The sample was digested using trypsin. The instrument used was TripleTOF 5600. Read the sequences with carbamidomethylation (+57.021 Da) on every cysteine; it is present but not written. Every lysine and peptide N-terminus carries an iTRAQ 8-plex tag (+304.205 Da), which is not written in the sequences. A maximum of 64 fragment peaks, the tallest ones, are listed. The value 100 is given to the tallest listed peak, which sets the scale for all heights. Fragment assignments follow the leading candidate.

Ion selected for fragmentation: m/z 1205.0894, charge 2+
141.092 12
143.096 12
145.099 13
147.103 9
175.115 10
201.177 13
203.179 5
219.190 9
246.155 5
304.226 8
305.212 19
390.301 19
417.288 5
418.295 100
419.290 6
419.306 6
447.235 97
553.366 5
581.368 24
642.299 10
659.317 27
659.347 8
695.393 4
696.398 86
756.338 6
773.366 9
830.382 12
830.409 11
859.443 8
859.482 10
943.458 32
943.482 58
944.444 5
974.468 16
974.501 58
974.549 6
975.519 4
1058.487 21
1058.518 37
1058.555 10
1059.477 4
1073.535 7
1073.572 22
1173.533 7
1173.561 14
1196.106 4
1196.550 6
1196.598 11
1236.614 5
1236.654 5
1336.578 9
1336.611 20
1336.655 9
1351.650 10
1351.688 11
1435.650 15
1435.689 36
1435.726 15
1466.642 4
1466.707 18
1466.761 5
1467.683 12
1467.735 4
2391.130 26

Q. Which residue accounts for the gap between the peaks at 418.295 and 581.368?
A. The step is 163.073; tyrosine (Y) has residue mass 163.063 and matches it.

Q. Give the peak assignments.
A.
* 246.155 = y(2)
* 447.235 = y(4)
* 659.317 = y(6)
* 773.366 = y(7)
* 830.382 = y(8)
* 943.458 = y(9)
* 1058.487 = y(10)
* 1173.533 = y(11)
* 1336.578 = y(12)
* 1435.650 = y(13)
* 418.295 = b(1)
* 581.368 = b(2)
* 696.398 = b(3)
* 859.443 = b(4)
* 974.468 = b(5)
* 1073.535 = b(6)
* 1236.614 = b(7)
* 1351.650 = b(8)
* 1466.642 = b(9)
* 756.338 = y(7)-NH3
* 390.301 = a(1)
* 553.366 = a(2)
* 1196.550 = precursor-NH3++
* 305.212 = cleaved tag

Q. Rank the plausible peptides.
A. {"IYDYDVYN(+0.98)DLGNPDSNAR": "99%"}

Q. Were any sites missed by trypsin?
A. It has none.

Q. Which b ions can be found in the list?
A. b1, b2, b3, b4, b5, b6, b7, b8 and b9.